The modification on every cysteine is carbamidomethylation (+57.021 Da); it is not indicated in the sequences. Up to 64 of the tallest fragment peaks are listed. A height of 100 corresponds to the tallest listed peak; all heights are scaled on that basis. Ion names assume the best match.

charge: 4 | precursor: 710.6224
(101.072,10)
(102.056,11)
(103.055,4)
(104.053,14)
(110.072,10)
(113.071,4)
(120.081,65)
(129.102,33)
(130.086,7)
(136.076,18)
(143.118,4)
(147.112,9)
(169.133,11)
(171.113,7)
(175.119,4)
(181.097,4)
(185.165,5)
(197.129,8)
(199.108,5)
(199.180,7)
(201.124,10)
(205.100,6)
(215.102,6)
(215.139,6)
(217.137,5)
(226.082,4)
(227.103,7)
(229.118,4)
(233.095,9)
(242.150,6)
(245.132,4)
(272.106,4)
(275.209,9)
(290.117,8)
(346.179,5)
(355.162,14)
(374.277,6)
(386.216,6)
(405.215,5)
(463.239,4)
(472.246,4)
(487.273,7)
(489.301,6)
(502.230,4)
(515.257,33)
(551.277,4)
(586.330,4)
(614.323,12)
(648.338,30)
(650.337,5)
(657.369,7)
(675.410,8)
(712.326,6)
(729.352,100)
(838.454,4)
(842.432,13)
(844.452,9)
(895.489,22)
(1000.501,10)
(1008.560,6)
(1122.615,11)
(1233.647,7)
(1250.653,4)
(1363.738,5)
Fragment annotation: y1 at 147.11, y2 at 275.21, y3 at 374.28, y4 at 489.30, y6 at 675.41, y7 at 838.45, y8 at 895.49, y9 at 1008.56, y10 at 1122.62, y11 at 1250.65, y12 at 1363.74, b4 at 386.22, b5 at 515.26, b6 at 614.32, b7 at 729.35, b8 at 842.43, b9++ at 472.25, b10 at 1000.50, y1-H2O at 129.10, y1-NH3 at 130.09, y11-NH3 at 1233.65, b7-NH3 at 712.33, b9-H2O++ at 463.24, a6 at 586.33, internal LG-CO at 143.12, internal LG at 171.11, internal IT-H2O at 197.13, internal EV-CO at 201.12, internal MT-CO at 205.10, internal VD at 215.10, internal IT at 215.14, internal ML-CO at 217.14, internal EV at 229.12, internal MT at 233.10, internal LQ at 242.15, internal ML at 245.13, internal TGM-H2O at 272.11, internal TGM at 290.12, internal TML at 346.18, Imm-Q at 101.07, Imm-E at 102.06, Imm-M at 104.05, Imm-Y at 136.08
Ranked matches:
- RTGAEVDITGMTMLLQNLGYSVDVKK | 99%
Molecular formula: C122H207N33O40S2
Theoretical neutral mass: 2838.4620 Da
Matched intensity: 69%
Neutral mass: 2838.460 Da
Order not fixed by the main ion series: R1-A4, M11-L14, S21-V22

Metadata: Sampled organism(s): Homo sapiens. Proteolytic enzyme: trypsin. Fragmented by HCD.